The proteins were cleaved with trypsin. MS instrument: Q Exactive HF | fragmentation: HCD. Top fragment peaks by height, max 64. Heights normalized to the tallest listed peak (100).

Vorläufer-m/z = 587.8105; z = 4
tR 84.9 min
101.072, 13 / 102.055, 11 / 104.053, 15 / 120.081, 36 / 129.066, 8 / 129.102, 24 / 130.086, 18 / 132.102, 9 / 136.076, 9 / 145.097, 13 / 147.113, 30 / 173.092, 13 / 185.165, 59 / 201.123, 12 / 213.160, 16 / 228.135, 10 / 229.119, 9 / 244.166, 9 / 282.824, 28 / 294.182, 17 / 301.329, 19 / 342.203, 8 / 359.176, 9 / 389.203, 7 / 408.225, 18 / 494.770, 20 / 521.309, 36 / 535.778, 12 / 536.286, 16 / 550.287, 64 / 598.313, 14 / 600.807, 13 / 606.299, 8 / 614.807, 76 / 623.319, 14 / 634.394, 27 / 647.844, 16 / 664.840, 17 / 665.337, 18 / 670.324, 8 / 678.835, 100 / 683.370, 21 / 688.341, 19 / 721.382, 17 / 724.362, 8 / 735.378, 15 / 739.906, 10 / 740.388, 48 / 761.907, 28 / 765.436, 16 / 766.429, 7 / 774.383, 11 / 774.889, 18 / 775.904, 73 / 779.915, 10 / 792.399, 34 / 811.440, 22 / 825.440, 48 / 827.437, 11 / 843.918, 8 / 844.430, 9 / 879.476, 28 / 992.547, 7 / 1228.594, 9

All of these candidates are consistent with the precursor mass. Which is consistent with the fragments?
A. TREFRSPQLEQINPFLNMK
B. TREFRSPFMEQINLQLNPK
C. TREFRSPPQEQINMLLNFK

Option C, TREFRSPPQEQINMLLNFK. Matched b and y ions: 2 for A, 3 for B and 14 for C.

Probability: 0.99
Annotation: b11++ 678.835, b10++ 614.807, b9++ 550.287, immonium F 120.081, y4 521.309, b13++ 792.399, y1 147.113, y7 879.476, y5 634.394, y1-H2O 129.102, y1-NH3 130.086, y3 408.225, y2 294.182, y6 765.436, b12++ 735.378, immonium M 104.053, immonium Q 101.072, immonium E 102.055, int IN 228.135, b10 1228.594, int INM 359.176, b10-NH3++ 606.299, b11-NH3++ 670.324, b6++ 389.203